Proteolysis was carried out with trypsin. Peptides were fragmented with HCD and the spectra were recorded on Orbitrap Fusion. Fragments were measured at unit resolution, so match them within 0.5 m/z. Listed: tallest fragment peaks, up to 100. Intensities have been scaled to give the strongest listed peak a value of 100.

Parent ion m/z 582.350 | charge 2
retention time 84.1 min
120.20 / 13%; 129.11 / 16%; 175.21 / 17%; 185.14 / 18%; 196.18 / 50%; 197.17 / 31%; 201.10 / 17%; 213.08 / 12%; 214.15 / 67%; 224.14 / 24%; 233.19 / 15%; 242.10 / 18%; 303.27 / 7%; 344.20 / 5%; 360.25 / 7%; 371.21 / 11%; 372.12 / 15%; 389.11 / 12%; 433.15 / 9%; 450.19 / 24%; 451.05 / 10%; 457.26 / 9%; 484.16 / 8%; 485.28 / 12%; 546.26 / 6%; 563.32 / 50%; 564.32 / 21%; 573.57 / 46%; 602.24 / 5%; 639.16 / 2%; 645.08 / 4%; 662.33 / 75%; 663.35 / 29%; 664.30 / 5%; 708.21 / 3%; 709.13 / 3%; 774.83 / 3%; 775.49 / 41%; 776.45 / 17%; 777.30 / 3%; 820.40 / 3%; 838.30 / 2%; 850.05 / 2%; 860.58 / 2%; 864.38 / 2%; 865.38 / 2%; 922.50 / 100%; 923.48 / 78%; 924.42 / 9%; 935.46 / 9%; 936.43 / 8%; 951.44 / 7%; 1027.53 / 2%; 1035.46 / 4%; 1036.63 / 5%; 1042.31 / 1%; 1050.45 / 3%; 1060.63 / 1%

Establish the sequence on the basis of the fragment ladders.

Precursor neutral mass is 1162.685 Da (m/z 582.350, charge state 2+).

We read the y series from the C-terminus, starting from water plus a proton (19.018):
y1 175.21: +156.19 = R
y2 303.27: +128.06 = K/Q
y3 450.19: +146.92 = F
y4 563.32: +113.13 = L/I
y5 662.33: +99.01 = V
y6 775.49: +113.16 = L/I
y7 922.50: +147.01 = F
y8 1035.46: +112.96 = L/I
Intact peptide (MH+) less the final y ion: 128.23 = K/Q

From a start of one proton (1.007), the b ions read from the N-terminal end:
b2 242.10: +241.09 = a gap (could be K/Q + L/I, in either order)
b3 389.11: +147.01 = F

QIFIVLFQR matches; calculated mass 1162.686 Da. Note that the steps do not separate L from I or K from Q.

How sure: secure
Interpreted peaks: 120.20 is imm. F | 175.21 is y1 | 214.15 is a2 | 224.14 is b2-H2O | 242.10 is b2 | 303.27 is y2 | 371.21 is b3-H2O | 372.12 is b3-NH3 | 389.11 is b3 | 433.15 is y3-NH3 | 450.19 is y3 | 451.05 is y3 iso1 | 484.16 is b4-H2O | 485.28 is b4-NH3 | 546.26 is y4-NH3 | 563.32 is y4 | 564.32 is y4 iso1 | 573.57 is prec-H2O 2+ | 662.33 is y5 | 663.35 is y5 iso1 | 775.49 is y6 | 776.45 is y6 iso1 | 922.50 is y7 | 1035.46 is y8